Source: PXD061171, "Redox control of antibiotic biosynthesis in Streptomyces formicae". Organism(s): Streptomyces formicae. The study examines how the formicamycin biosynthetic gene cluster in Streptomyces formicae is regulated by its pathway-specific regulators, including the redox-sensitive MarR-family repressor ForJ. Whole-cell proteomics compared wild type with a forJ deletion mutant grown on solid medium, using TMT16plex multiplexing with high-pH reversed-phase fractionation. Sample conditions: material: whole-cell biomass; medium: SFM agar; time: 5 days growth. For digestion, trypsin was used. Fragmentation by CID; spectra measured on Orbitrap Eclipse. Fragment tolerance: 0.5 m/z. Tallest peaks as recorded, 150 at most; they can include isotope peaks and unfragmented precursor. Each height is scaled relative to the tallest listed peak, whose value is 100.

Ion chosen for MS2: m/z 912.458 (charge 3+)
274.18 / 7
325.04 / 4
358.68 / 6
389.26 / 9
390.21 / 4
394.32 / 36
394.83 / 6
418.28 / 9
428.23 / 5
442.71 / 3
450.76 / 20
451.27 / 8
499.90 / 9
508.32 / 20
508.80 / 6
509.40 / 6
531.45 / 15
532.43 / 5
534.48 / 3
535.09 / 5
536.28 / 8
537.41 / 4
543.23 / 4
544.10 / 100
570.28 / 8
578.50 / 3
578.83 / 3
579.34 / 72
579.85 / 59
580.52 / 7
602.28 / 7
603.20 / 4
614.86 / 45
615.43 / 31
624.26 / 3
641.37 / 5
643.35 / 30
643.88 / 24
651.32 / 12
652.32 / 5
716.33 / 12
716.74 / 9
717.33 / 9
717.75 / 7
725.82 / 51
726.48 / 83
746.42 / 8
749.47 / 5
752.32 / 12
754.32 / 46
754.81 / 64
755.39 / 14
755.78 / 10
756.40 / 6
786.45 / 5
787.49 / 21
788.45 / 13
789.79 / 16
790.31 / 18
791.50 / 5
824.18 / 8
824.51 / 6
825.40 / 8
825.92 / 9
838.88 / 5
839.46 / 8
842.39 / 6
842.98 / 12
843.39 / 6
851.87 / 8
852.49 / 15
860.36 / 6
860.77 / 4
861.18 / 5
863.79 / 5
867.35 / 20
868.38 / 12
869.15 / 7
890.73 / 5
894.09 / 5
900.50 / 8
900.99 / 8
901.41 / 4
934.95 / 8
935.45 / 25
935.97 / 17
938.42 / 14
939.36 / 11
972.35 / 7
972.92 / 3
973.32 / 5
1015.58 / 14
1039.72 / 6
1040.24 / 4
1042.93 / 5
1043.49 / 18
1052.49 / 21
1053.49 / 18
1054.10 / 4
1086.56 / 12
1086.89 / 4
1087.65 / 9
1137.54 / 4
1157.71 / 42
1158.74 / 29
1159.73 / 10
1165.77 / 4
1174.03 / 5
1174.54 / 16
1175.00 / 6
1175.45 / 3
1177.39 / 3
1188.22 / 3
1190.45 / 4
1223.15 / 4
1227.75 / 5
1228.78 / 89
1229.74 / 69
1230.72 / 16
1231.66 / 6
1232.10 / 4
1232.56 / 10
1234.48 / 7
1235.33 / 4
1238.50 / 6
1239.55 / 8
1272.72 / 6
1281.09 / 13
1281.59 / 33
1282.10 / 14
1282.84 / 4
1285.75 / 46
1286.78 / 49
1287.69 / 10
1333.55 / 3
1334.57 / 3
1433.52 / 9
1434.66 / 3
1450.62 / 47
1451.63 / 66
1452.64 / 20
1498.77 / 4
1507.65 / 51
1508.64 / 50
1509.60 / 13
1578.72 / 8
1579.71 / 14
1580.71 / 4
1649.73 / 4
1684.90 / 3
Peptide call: [TMTpro]-ILANALDAAAGPDWNADTDFDVR
Posterior probability: 99%
PTMs: a TMTpro tag on the N-terminus
Formula: C114[13C]7H184N30[15N]2O40
Calculated monoisotopic mass: 2734.3523 Da
Backbone bonds with an ion: 19 of 22
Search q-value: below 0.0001
From protein: Putative restriction endonuclease domain-containing protein (KY5_5110c, A0A291QEZ1)
Residues: 54-76
Order taken from the database: A3-A5, P12-D13
Annotation:
ion	m/z
b10	1228.78
b9^2+	579.34
b10 M+1	1229.74
y13^2+	754.81
y12^2+	725.82
y13	1507.65
y13 M+1	1508.64
y12	1450.62
b11	1285.75
b10^2+	614.86
b9	1157.71
b5^2+	394.32
b22^2+	1281.59
b11^2+	643.35
b9 M+1	1158.74
b16^2+	935.45
y9	1052.49
b5	787.49
b6^2+	450.76
y7	867.35
b7^2+	508.32
y14^2+	790.31
b18^2+	1043.49
b20^2+	1174.54
b2	531.45
y8	938.42
b7	1015.58
b5 M+1	788.45
b8	1086.56
y7 M+1	868.38
y6	752.32
y5	651.32
y8 M+1	939.36
y3	389.26
b1	418.28
y16-H2O^2+	851.87
y14	1578.72
b6	900.50
y15^2+	825.40
y4	536.28
y2	274.18
y10	1238.50
b2 M+1	532.43
b13^2+	749.47
y5 M+1	652.32
y15	1649.73
y4 M+1	537.41